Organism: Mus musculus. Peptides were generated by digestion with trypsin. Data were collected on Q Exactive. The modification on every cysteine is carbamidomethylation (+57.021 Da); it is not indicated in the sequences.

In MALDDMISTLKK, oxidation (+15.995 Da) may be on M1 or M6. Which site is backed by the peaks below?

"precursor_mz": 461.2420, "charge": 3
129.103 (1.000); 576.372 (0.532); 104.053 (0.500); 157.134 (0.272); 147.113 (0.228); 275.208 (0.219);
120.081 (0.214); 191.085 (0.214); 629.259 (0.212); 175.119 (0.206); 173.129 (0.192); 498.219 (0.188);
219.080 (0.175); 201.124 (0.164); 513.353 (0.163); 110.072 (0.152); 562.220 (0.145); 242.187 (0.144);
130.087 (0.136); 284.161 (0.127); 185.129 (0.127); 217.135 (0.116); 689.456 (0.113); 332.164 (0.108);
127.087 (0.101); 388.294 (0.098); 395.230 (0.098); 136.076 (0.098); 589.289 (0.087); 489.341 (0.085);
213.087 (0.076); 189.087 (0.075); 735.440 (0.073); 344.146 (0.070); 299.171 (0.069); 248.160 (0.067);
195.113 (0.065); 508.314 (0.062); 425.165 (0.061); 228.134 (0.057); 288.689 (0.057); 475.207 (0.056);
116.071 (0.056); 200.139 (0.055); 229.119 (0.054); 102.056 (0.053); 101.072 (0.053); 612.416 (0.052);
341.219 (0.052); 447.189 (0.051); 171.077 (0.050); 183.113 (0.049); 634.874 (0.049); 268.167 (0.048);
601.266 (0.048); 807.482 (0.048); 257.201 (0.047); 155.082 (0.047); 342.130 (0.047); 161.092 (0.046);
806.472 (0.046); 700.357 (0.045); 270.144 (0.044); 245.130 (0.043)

Ion evidence (b2 at 219.080, b3 at 332.164 and b5 at 562.220) fits M1, not M6. The site is M1: M[Oxidation]ALDDMISTLKK.

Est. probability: 99%
Peak assignments: 104.05 (imm. M); 129.10 (y1-H2O); 130.09 (y1-NH3); 147.11 (y1); 155.08 (b2-CH4SO); 191.09 (a2); 219.08 (b2); 268.17 (b3-CH4SO); 275.21 (y2); 288.69 (y5^2); 332.16 (b3); 344.15 (int. LDD); 388.29 (y3); 447.19 (b4); 489.34 (y4); 498.22 (b5-CH4SO); 562.22 (b5); 576.37 (y5); 629.26 (b6-CH4SO); 689.46 (y6)